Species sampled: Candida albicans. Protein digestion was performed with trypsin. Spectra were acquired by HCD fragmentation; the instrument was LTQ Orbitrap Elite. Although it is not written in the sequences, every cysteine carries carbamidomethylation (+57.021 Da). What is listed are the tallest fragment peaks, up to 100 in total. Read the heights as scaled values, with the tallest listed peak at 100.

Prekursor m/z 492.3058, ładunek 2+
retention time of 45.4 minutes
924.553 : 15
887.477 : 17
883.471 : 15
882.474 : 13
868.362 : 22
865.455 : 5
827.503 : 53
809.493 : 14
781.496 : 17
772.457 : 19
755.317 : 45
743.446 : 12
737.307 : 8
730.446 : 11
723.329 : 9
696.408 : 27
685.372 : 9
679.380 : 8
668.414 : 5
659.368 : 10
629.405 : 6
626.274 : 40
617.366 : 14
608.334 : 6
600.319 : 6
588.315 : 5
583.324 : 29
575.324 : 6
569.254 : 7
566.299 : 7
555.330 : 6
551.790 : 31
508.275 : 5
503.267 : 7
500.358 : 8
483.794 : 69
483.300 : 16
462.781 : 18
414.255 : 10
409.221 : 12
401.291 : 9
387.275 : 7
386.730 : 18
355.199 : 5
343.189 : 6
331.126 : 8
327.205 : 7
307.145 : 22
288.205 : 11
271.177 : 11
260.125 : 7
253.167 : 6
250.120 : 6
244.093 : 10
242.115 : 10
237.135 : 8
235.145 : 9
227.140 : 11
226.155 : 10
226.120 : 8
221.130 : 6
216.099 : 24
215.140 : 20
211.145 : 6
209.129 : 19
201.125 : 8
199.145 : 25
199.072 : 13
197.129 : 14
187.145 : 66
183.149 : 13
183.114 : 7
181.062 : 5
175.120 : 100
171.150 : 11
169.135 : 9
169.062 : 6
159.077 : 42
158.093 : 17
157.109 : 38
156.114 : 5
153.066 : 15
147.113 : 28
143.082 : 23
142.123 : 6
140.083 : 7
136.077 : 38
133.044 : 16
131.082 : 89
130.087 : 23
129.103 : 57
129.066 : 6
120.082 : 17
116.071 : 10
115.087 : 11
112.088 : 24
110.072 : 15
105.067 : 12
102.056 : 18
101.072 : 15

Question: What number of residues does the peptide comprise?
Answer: 8 residues.

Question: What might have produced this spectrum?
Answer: RPISELIR, near certain, 99%

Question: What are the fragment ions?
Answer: {"y1": 175.120, "parent-NH3^2": 483.794, "y7": 827.503, "y1-H2O": 157.109, "b5": 583.324, "b6": 696.408, "imm. R-NH3": 112.088, "imm. E": 102.056, "y1-NH3": 158.093, "a7": 781.496, "parent-H2O^2": 483.300, "y5": 617.366, "b7": 809.493, "y6": 730.446, "y2-NH3": 271.177, "y2": 288.205, "y7^2": 414.255, "y3": 401.291, "b2-NH3": 237.135, "b6-NH3": 679.380, "b5-NH3": 566.299, "a5": 555.330, "a6": 668.414}

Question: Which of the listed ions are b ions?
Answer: b5, b6 and b7.

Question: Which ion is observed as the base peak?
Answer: At m/z 175.120 the ion is y1, which denotes the last residue (R), charge 1+.

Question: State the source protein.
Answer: Mitochondrial 54S ribosomal protein YmL3 (MRPL3, Q5A798), residues 300 to 307.

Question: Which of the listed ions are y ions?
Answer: y1, y2, y3, y5, y6 and y7.